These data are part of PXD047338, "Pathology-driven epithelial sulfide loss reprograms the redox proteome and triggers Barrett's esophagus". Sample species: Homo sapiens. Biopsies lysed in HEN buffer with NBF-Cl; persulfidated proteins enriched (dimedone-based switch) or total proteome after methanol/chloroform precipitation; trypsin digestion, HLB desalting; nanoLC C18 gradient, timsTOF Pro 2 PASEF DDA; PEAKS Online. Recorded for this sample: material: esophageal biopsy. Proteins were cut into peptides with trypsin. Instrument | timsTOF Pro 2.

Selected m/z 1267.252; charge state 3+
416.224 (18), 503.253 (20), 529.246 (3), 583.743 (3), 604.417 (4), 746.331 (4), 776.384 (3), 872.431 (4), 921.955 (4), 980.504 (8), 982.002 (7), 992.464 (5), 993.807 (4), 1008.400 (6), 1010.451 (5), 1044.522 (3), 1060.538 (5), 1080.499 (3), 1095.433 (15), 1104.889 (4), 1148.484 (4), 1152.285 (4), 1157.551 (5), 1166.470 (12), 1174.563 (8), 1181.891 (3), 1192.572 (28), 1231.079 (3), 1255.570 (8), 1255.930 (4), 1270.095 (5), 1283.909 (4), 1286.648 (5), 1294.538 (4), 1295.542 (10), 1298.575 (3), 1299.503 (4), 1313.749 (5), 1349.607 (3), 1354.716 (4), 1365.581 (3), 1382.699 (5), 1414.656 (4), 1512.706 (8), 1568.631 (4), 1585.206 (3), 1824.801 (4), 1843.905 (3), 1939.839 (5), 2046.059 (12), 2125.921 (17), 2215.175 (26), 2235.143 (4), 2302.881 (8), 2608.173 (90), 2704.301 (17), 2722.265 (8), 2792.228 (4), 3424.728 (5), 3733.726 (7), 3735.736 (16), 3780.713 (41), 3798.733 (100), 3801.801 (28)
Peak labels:
y4	416.224
y5 +S	503.253
y8 +GGE	746.331
y10 +DM(+15.99)	1008.400
y11 +S	1095.433
y12 +A	1166.470
y12^2+	583.743
y13 +Q	1294.538
y14 +A	1365.581
y20	1939.839
y22 +SV	2125.921
y27	2608.173
b10	992.464
b12 +SI	1192.572
b12-18	1174.563
b19-17	1843.905
Peptide matches:
  SAVSPSTFNTSIPTNAVSVVSSVDSAQASDM(+15.99)GGESPGSR	90%
PTMs: oxidation on M31
Explained intensity: 36%
Protein: Lipopolysaccharide-responsive and beige-like anchor protein (LRBA, P50851)
Protein positions: 1733-1771
Organism: Homo sapiens
Residues whose order the peaks leave open: S1-T10, S11-I12, P13-V17, S18-V19, V20-S25, D30-M31, G32-E34, P36-R39